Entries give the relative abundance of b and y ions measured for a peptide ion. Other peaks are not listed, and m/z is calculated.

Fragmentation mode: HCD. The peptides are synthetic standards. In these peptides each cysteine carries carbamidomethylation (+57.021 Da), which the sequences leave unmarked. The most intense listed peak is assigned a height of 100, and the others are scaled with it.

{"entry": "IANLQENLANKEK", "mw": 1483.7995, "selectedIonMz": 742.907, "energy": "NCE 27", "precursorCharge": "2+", "mz_array": [1371.7227, 1338.7012, 1300.6855, 1209.6586, 1186.6426, 1073.5586, 967.5208, 945.5000, 896.4836, 816.4574, 783.3995, 702.4145, 686.3650, 669.8542, 669.3566, 650.8464, 593.8250, 589.3304, 540.3140, 537.2829, 518.2933, 412.2554, 404.2504, 299.1714, 276.1554, 185.1284, 147.1128], "intensity_array": [2, 8, 14, 2, 19, 57, 2, 46, 8, 32, 5, 10, 55, 6, 8, 100, 15, 18, 9, 5, 15, 19, 9, 62, 16, 16, 15], "ion": ["y12", "b12", "y11", "b11", "y10", "y9", "b9", "y8", "b8", "y7", "b7", "y6", "y12^2", "b12^2", "b6", "y11^2", "y10^2", "y5", "b5", "y9^2", "y4", "b4", "y3", "b3", "y2", "b2", "y1"]}

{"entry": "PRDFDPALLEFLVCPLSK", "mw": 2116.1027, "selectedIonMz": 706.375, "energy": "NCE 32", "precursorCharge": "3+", "mz_array": [1205.6599, 1154.5841, 1092.5758, 1025.5415, 963.5332, 912.4574, 816.4648, 799.3734, 703.3807, 651.3299, 631.2834, 604.3123, 577.7957, 513.2744, 456.7323, 444.2816, 408.7360, 400.1903, 364.6718, 234.1448, 147.1128], "intensity_array": [10, 33, 33, 18, 41, 100, 36, 84, 65, 11, 53, 61, 33, 17, 39, 75, 6, 22, 13, 15, 7], "ion": ["y10", "b10", "y9", "b9", "y8", "b8", "y7", "b7", "y6", "b11^2", "b5", "y5", "b10^2", "b9^2", "b8^2", "y4", "y7^2", "b7^2", "b6^2", "y2", "y1"]}

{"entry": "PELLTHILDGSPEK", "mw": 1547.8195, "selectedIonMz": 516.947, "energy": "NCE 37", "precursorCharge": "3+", "mz_array": [1176.6259, 1096.5634, 1089.5939, 995.5156, 858.4567, 804.4614, 745.3727, 726.3907, 691.3774, 661.8694, 632.2886, 605.3273, 588.8166, 554.3184, 548.7853, 545.3006, 517.2617, 516.7899, 498.2614, 460.2402, 453.2708, 402.7343, 373.2082, 346.1923, 340.1867, 276.1554, 227.1026, 187.1077, 147.1128], "intensity_array": [3, 11, 3, 10, 29, 8, 71, 4, 33, 7, 30, 6, 3, 10, 6, 4, 59, 8, 22, 10, 10, 8, 100, 45, 33, 12, 99, 5, 52], "ion": ["b11", "y10", "b10", "y9", "y8", "b7", "y7", "y13^2", "b6", "y12^2", "y6", "y11^2", "b11^2", "b5", "y10^2", "b10^2", "y5", "b9^2", "y9^2", "y4", "b4", "b7^2", "y3", "b6^2", "b3", "y2", "b2", "y3^2", "y1"]}

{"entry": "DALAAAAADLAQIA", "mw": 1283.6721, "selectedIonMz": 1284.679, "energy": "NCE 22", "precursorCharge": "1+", "mz_array": [1195.6317, 1082.5476, 954.4891, 914.4942, 883.4520, 843.4570, 772.4199, 770.3679, 701.3828, 655.3409, 584.3038, 515.3188, 513.2667, 442.2296, 371.1925, 331.1976], "intensity_array": [99, 45, 99, 2, 100, 2, 4, 69, 4, 46, 49, 1, 28, 14, 4, 2], "ion": ["b13", "b12", "b11", "y10", "b10", "y9", "y8", "b9", "y7", "b8", "b7", "y5", "b6", "b5", "b4", "y3"]}